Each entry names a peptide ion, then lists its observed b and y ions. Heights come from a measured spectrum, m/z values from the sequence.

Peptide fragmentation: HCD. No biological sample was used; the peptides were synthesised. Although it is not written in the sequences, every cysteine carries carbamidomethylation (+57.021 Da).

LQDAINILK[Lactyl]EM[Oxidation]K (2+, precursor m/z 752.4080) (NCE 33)
147.113 41 y1
242.150 99 b2
294.148 41 y2
357.177 100 b3
423.191 39 y3
428.214 51 b4
623.307 78 y4
736.391 83 y5
768.425 7 b7
849.475 33 y6
963.518 100 y7
1076.602 38 y8
1147.639 24 y9
1262.666 77 y10

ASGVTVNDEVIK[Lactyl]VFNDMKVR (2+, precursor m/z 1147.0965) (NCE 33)
175.119 100 y1
274.187 40 y2
315.166 43 b4
533.323 25 y4
762.393 26 y6
909.461 33 y7
1008.530 57 y8
1039.551 33 y17^2
1208.646 27 y9
1321.730 61 y10

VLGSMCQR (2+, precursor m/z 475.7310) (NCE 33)
175.119 39 y1
213.160 11 b2
681.281 11 y5
738.302 100 y6
851.386 15 y7

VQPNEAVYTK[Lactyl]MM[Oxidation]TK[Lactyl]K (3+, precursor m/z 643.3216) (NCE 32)
147.113 54 y1
228.134 100 b2
298.160 11 y4^2
347.229 18 y2
363.680 11 y5^2
439.230 6 b4
448.277 45 y3
463.738 16 y6^2
514.262 38 y7^2
568.273 19 b5
595.312 35 y4
595.793 6 y8^2
639.310 34 b6
726.352 79 y5
738.378 13 b7
802.389 3 y12^2
850.915 7 y13^2
891.426 3 b14^2
901.441 3 b8
926.469 29 y6
1002.489 45 b9
1027.516 37 y7
1190.580 41 y8
1202.605 1 b10
1289.648 13 y9
1360.685 3 y10

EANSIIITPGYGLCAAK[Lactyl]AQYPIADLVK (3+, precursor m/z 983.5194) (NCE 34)
147.113 22 y1
201.087 10 b2
246.181 14 y2
273.168 2 y5^2
315.130 10 b3
359.265 17 y3
378.237 3 y7^2
402.162 17 b4
474.292 21 y4
515.246 20 b5
545.329 25 y5
628.330 15 b6
658.413 2 y6
659.374 2 y11^2
741.414 4 b7
755.466 100 y7
842.462 3 b8
918.529 44 y8
1046.588 16 y9
1117.625 52 y10
1216.621 3 b12
1317.741 18 y11
1388.778 14 y12
1459.816 9 y13

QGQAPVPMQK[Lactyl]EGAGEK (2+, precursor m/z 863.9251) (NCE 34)
147.113 11 y1
186.087 14 b2
276.155 3 y2
314.146 36 b3
333.177 8 y3
385.183 13 b4
461.235 15 y5
482.236 2 b5
573.777 14 y10^2
590.278 12 y6
707.356 3 y13^2
790.394 15 y7
918.453 9 y8
1049.493 8 y9
1146.546 100 y10
1245.614 3 y11
1342.667 35 y12
1413.704 9 y13

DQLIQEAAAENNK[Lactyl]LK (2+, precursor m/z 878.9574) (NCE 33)
147.113 13 y1
244.093 100 b2
260.197 4 y2
357.177 67 b3
460.313 6 y3
470.261 22 b4
574.356 7 y4
688.399 14 y5
817.441 14 y6
888.479 21 y7
959.516 21 y8
1030.553 23 y9
1159.595 18 y10
1287.654 20 y11
1400.738 11 y12

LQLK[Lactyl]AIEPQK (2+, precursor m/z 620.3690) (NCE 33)
147.113 27 y1
242.150 72 b2
275.171 6 y2
355.234 11 b3
372.224 100 y3
434.761 1 b7^2
443.256 3 y7^2
499.798 7 y8^2
501.267 17 y4
547.316 3 b9^2
614.351 15 y5
626.387 4 b5
685.388 54 y6
868.514 7 b7
885.504 37 y7
998.588 67 y8
1126.647 3 y9

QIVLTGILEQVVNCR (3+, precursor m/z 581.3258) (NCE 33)
175.119 15 y1
225.100 1 y3^2
242.150 13 b2
274.634 3 y4^2
324.168 1 y5^2
335.150 9 y2
341.218 11 b3
388.198 2 y6^2
449.193 43 y3
454.302 5 b4
509.261 1 y8^2
548.261 100 y4
555.350 4 b5
612.372 24 b6
647.329 59 y5
725.456 27 b7
775.388 52 y6
838.540 8 b8
904.431 38 y7
967.582 3 b9
1017.515 13 y8
1288.668 1 y11

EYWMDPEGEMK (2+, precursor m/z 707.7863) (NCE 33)
147.113 7 y1
278.153 10 y2
293.113 12 b2
345.660 2 y6^2
407.196 2 y3
464.217 20 y4
479.193 4 b3
593.260 5 y5
690.313 100 y6
805.340 36 y7
936.380 30 y8
1122.459 22 y9

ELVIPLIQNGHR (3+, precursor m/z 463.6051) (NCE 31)
175.119 21 y1
243.134 14 b2
306.154 2 y5^2
312.178 15 y2
342.202 4 b3
362.696 6 y6^2
369.199 9 y3
419.238 14 y7^2
467.764 100 y8^2
483.242 17 y4
524.307 8 y9^2
552.339 2 b5
611.301 30 y5
665.423 1 b6
724.385 52 y6
837.469 12 y7
934.522 10 y8

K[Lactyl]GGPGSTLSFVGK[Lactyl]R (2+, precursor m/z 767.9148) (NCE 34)
175.119 39 y1
258.145 23 b2
315.166 66 b3
375.235 7 y2
412.219 2 b4
432.257 54 y3
469.241 8 b5
531.325 27 y4
556.273 4 b6
610.835 27 y11^2
639.346 9 y12^2
678.393 34 y5
765.425 100 y6
878.509 59 y7
979.557 75 y8
1066.589 46 y9
1123.611 43 y10
1220.663 66 y11
1277.685 44 y12
1334.706 51 y13

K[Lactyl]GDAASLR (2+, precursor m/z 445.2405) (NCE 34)
175.119 27 y1
223.640 3 y4^2
258.145 1 b2
259.158 1 y5^2
288.203 2 y2
375.235 13 y3
446.272 41 y4
517.309 100 y5